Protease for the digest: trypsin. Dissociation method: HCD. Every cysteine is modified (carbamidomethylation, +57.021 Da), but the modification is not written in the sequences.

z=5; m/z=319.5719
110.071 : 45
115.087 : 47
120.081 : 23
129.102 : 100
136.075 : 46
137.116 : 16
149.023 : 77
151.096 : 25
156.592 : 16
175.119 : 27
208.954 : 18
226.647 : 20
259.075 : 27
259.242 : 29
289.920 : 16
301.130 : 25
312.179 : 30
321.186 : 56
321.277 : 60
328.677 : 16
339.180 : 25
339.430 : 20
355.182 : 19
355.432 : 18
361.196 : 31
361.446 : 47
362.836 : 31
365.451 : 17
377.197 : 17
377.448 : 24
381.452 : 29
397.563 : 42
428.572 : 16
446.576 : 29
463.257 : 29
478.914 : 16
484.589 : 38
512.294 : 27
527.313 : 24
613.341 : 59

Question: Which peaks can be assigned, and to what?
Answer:
| m/z | ion |
|---|---|
| 175.119 | y1 |
| 312.179 | y2 |
| 156.592 | y2²⁺ |
| 512.294 | y4 |
| 613.341 | y5 |
| 527.313 | y9²⁺ |
| 397.563 | y10³⁺ |
| 446.576 | y11³⁺ |
| 484.589 | y12³⁺ |
| 115.087 | a2 |
| 110.071 | immonium H |

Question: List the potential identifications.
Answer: AANM[Oxidation]HAQIKTSLHR
Match confidence: confident

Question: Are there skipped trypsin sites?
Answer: Missed sites: 1, after K9.